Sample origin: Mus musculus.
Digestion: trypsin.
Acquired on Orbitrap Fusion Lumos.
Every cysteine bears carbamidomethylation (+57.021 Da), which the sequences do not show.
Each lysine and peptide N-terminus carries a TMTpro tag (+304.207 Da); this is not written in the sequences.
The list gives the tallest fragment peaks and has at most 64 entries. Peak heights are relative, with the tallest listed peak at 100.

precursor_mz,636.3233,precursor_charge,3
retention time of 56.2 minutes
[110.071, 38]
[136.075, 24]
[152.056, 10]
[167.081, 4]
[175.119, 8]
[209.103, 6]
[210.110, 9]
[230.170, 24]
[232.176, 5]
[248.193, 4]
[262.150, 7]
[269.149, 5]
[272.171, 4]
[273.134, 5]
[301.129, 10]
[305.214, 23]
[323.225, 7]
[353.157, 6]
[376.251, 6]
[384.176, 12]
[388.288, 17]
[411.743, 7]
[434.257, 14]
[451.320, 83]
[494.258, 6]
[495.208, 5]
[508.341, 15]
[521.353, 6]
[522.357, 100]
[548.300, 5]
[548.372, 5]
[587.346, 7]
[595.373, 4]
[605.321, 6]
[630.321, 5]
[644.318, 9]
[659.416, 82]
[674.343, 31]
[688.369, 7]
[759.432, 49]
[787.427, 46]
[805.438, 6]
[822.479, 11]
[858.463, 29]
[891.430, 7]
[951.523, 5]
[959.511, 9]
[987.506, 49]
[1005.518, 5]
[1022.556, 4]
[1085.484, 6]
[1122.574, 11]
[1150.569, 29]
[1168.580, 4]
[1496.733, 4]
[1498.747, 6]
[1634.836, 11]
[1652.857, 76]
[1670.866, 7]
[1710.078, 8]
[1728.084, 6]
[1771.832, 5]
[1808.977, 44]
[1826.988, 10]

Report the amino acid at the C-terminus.
Residue: lysine (K).

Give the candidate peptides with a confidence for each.
EGGGS(+79.97)LAEYHAK
Match confidence: 99%
Other candidates: none found

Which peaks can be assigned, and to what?
Imm-H 110.071; Imm-Y 136.075; internal HA 209.103; internal YH-CO 273.134; internal YH 301.129; tag ion 305.214; y4++ 411.743; b1+ 434.257; y1+ 451.320; y2+ 522.357; b3+ 548.300; b4+ 605.321; parent-H2O+++ 630.321; b10-H3PO4++ 644.318; y3+ 659.416; b5-H3PO4+ 674.343; y11-H3PO4++ 688.369; b6-H3PO4+ 787.427; y4+ 822.479; b7-H3PO4+ 858.463; y5+ 951.523; b8-H3PO4+ 987.506; y6+ 1022.556; b8+ 1085.484; b9-H3PO4+ 1150.569